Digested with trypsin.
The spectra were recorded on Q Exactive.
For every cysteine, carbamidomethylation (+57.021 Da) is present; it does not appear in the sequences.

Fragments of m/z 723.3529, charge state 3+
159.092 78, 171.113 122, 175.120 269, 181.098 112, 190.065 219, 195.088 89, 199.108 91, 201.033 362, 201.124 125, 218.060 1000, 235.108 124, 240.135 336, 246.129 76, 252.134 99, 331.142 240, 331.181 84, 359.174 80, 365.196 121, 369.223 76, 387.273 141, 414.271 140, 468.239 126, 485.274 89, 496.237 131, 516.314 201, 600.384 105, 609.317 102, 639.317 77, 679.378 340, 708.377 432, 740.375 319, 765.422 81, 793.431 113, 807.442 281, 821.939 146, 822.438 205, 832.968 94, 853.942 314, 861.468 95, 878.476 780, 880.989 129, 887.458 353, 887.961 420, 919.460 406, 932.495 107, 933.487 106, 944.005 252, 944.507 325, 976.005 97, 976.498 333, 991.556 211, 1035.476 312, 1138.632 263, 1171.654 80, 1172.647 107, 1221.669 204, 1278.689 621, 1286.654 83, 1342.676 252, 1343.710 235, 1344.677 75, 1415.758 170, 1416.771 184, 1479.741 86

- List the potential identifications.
  GCLMGGIHGM(+15.99)FLAQYEVLR [99%]

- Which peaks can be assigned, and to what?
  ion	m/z
internal-GI	171.11
y1	175.12
a2	190.07
internal-HG	195.09
b2	218.06
b3	331.14
internal-LMGG	359.17
internal-GGIH	365.20
y3	387.27
y4	516.31
y5	679.38
y12-CH4SO²⁺	708.38
y12²⁺	740.38
y6	807.44
y15-CH4SO²⁺	821.94
y15-CH4SO²⁺ iso1	822.44
y15²⁺	853.94
y7	878.48
y16-CH4SO²⁺	887.46
y16-CH4SO²⁺ iso1	887.96
y16²⁺	919.46
y17-CH4SO²⁺	944.01
y17-CH4SO²⁺ iso1	944.51
y17²⁺	976.01
y8	991.56
y9	1138.63
y10-CH4SO	1221.67
y11-CH4SO	1278.69
y11	1342.68
y12	1479.74

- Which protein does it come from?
  Ketol-acid reductoisomerase, mitochondrial (FUG_LOCUS35183, A0A4E9E472, Gibberella zeae), residues 284 to 302.